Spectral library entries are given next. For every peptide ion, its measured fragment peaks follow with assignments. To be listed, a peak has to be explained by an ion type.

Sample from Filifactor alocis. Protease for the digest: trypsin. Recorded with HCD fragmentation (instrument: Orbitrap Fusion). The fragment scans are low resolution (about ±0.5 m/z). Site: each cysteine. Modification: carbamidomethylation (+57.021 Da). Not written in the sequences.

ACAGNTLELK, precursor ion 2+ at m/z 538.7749
204.03 27 a2
232.02 39 b2
260.23 13 y2
303.13 5 b3
371.18 4 y3-H2O
389.23 9 y3
502.34 8 y4
503.32 14 y9 2+
530.00 11 prec-H2O 2+
586.29 8 y5-NH3
603.43 7 y5
717.44 7 y6
774.40 44 y7
775.38 17 y7 isotope
845.39 100 y8
846.33 36 y8 isotope
Estimated confidence: firm

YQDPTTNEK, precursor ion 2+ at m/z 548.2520
147.06 8 y1
275.07 18 b2-NH3
276.08 5 y2
292.08 40 b2
345.26 7 y6 2+
389.19 8 b3-H2O
390.16 14 y3
407.16 27 b3
466.82 8 y8 2+
491.29 6 y4
592.26 6 y5
671.32 8 y6-H2O
689.28 100 y6
690.43 34 y6 isotope
804.40 84 y7
805.31 23 y7 isotope
Estimated confidence: firm

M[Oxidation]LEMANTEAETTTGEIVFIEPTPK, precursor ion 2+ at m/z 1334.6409
233.02 20 a2
244.12 36 y2
261.15 31 b2
390.22 100 b3
391.08 22 b3 isotope
442.32 66 y4
521.15 36 b4
553.29 57 y5-H2O
571.25 74 y5
572.28 33 y5 isotope
592.08 35 b5
684.38 25 y6
831.43 69 y7
930.31 43 y8
990.25 23 b9-NH3
1007.29 22 b9
1043.54 23 y9
1172.46 26 y10
1229.58 40 y11
1230.58 28 y11 isotope
1330.82 27 y12
1431.71 54 y13
1532.72 58 y14
1533.67 30 y14 isotope
1661.81 26 y15
1732.69 30 y16
1733.78 32 y16 isotope
1861.66 26 y17
Estimated confidence: firm

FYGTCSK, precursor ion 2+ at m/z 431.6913
147.05 13 y1
216.06 12 y2-H2O
234.07 25 y2
283.06 60 a2
394.09 31 y3
552.20 100 y5
553.24 24 y5 isotope
715.20 34 y6
Estimated confidence: firm

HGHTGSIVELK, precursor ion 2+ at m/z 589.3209
146.98 42 y1
167.09 15 a2
195.06 94 b2
260.16 64 y2
314.18 29 b3-H2O
345.80 33 b7 2+
371.17 27 y3-H2O
389.23 23 y3
395.37 26 b8 2+
459.63 37 b9 2+
483.28 29 y9-H2O 2+
488.19 16 y4
492.36 44 y9 2+
520.96 32 y10 2+
580.42 100 prec-H2O 2+
690.14 26 b7
745.55 47 y7
789.34 22 b8
846.39 39 y8
918.38 55 b9
919.35 32 b9 isotope
983.44 55 y9
984.51 41 y9 isotope
1040.49 18 y10
Estimated confidence: firm